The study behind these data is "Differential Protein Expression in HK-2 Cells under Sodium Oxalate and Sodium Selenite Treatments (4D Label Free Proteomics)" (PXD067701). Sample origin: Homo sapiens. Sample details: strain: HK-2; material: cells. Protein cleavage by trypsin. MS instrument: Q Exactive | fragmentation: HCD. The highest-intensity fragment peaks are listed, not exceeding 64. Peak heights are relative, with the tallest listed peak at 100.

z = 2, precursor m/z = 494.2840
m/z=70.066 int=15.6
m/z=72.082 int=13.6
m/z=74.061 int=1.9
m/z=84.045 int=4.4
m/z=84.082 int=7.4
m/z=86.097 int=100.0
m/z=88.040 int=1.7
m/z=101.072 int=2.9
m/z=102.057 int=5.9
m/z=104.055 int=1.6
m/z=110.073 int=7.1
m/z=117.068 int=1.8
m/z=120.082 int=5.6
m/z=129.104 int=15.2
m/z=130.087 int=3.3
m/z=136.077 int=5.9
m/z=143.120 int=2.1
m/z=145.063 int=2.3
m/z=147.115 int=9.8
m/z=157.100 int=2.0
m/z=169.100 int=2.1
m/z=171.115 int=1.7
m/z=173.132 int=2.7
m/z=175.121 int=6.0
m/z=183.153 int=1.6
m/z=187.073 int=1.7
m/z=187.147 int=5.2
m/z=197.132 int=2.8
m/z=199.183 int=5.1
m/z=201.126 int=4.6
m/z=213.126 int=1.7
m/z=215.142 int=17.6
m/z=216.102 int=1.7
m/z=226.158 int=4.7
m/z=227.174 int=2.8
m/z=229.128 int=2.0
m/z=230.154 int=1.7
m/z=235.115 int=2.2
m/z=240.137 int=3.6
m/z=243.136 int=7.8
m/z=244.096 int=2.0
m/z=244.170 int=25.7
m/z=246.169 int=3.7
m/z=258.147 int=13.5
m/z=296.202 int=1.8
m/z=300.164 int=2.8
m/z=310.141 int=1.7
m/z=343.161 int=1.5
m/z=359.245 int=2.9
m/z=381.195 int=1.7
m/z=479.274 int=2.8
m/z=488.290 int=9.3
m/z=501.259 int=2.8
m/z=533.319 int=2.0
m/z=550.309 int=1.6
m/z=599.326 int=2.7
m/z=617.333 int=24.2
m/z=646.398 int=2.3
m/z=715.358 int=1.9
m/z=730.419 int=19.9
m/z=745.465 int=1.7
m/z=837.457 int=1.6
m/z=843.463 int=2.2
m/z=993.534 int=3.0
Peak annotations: 86.097 = Imm-L/I; 617.333 = y5; 730.419 = y6; 215.142 = int. LE-CO; 258.147 = b3; 488.290 = y4; 243.136 = int. LE; 175.121 = y1; 102.057 = Imm-E; 84.045 = Imm-E-H2O; 240.137 = b3-H2O; 359.245 = y3; 300.164 = y5-H2O^2; 599.326 = y5-H2O; 145.063 = b2; 143.120 = int. GL-CO; 117.068 = a2; 171.115 = int. GL; 230.154 = a3
Best match: SGLLEELAR - medium, 70% / KELEEIAR - very low, 30%
Different peptides fit this precursor.
Precursor neutral mass: 986.553 Da